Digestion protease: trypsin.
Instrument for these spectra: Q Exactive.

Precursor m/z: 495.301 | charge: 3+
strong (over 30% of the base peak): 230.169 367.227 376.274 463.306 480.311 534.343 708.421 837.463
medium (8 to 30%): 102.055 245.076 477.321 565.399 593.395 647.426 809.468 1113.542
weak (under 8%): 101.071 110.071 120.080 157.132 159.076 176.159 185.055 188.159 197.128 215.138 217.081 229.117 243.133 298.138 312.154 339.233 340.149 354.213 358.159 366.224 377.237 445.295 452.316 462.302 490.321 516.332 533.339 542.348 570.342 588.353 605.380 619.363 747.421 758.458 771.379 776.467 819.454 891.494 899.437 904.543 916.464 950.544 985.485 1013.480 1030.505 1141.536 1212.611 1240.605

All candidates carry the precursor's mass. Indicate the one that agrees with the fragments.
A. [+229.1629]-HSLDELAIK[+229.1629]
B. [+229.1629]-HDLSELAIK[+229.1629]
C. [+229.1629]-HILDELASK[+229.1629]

C fits best. How many b and y ions match? 2 for A, 2 for B and 12 for C.

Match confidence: 0.99
Assigned peaks:
m/z 376.274: y1
m/z 463.306: y2
m/z 534.343: y3
m/z 647.426: y4
m/z 776.467: y5
m/z 891.494: y6
m/z 367.227: b1
m/z 480.311: b2
m/z 593.395: b3
m/z 708.421: b4
m/z 837.463: b5
m/z 950.544: b6
m/z 445.295: y2-H2O
m/z 516.332: y3-H2O
m/z 758.458: y5-H2O
m/z 462.302: b2-H2O
m/z 819.454: b5-H2O
m/z 339.233: a1
m/z 452.316: a2
m/z 565.399: a3
m/z 809.468: a5
m/z 159.076: int. AS
m/z 215.138: int. EL-CO
m/z 217.081: int. DE-CO
m/z 229.117: int. LD
m/z 243.133: int. EL
m/z 245.076: int. DE
m/z 340.149: int. LDE-H2O
m/z 358.159: int. LDE
m/z 102.055: immonium E
m/z 110.071: immonium H
m/z 230.169: intact tag